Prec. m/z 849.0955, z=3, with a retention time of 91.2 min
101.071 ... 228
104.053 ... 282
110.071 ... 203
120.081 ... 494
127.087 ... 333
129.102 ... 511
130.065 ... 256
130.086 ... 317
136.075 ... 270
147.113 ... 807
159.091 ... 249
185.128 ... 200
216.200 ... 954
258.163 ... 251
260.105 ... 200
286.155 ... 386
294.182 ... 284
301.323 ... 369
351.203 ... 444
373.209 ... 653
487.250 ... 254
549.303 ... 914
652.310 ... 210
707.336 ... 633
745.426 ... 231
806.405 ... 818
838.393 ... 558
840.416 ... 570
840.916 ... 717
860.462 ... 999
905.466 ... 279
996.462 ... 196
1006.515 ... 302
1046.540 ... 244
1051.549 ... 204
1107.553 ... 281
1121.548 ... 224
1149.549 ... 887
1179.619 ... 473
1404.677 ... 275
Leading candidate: VWTIVSHDLQMQTTVVGYNPEK 0.99
Mods: none; Formula: C114H177N29O35S; Monoisotopic mass: 2544.2683 Da; Share of listed intensity explained: 46%; Cleavages seen: 11 of 21; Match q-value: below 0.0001; Organism: Mus musculus; Neutral mass: 2544.265 Da; Order taken from the database: V1-W2, T3-L9, M11-Q12, G17-Y18, P20-E21
Fragment matches: 101.071 -> immonium Q | 104.053 -> immonium M | 110.071 -> immonium H | 129.102 -> y1-H2O | 130.086 -> y1-NH3 | 136.075 -> immonium Y | 147.113 -> y1 | 159.091 -> immonium W | 258.163 -> a2 | 260.105 -> internal QM | 286.155 -> b2 | 373.209 -> y3 | 487.250 -> y4 | 707.336 -> y6 | 806.405 -> y7 | 905.466 -> y8 | 1006.515 -> y9 | 1051.549 -> b9 | 1107.553 -> y10 | 1121.548 -> y20-H2O²⁺ | 1179.619 -> b10
Probably co-isolated: RTIQFVDWCPTGFK/2 at m/z 849.43, with 294.182 -> y2 | 351.203 -> y3 | 549.303 -> y5 | 652.310 -> y6 | 838.393 -> y7 | 860.462 -> b7 | 1046.540 -> b8 | 1149.549 -> b9 | 1404.677 -> b12

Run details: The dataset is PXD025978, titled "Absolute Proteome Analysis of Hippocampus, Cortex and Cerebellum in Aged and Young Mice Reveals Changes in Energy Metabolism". Species: Mus musculus. The protease here was trypsin. Note that the data were acquired on Q Exactive HF with HCD fragmentation.